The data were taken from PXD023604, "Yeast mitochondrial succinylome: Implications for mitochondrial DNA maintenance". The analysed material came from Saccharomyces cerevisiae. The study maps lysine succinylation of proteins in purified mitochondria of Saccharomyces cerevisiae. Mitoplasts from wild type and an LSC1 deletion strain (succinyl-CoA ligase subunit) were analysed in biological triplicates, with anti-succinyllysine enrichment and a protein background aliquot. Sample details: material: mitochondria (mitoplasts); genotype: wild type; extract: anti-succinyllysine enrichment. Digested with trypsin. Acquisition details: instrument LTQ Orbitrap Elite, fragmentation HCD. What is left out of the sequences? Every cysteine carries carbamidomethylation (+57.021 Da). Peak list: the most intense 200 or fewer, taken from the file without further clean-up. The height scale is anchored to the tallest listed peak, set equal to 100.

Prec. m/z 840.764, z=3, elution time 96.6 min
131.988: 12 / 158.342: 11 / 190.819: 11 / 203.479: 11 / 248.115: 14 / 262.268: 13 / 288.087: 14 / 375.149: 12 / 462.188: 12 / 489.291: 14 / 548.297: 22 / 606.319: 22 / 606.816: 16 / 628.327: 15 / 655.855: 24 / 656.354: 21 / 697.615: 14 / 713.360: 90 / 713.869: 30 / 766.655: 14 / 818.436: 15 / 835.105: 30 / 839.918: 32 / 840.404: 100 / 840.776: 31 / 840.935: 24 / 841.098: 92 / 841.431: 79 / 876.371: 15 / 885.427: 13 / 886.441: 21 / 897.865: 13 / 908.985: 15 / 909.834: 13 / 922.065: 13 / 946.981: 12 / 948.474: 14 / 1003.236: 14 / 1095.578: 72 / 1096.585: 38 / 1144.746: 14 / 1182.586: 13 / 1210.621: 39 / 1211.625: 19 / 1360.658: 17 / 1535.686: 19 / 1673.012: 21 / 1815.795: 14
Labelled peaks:
* 628.327 = y6
* 885.427 = y8 +EQ
* 1095.578 = y10 +PL
* 548.297 = y10^2
* 1210.621 = y11 +D
* 606.319 = b11^2
* 655.855 = b12^2 +V
* 713.360 = b13^2 +D
* 818.436 = b15^2 +PL
* 946.981 = b17^2 +EQ
* 835.105 = parent-NH3^3
* 840.776 = parent^3
* 606.816 = b11^2 M+1
* 656.354 = b12^2 M+1
* 1096.585 = y10 M+1
* 1211.625 = y11 M+1
Putative IDs: {"SKRPEPAPSFNVDPLEQPAEPSK": "60%"}
Neutral mass: 2519.270 Da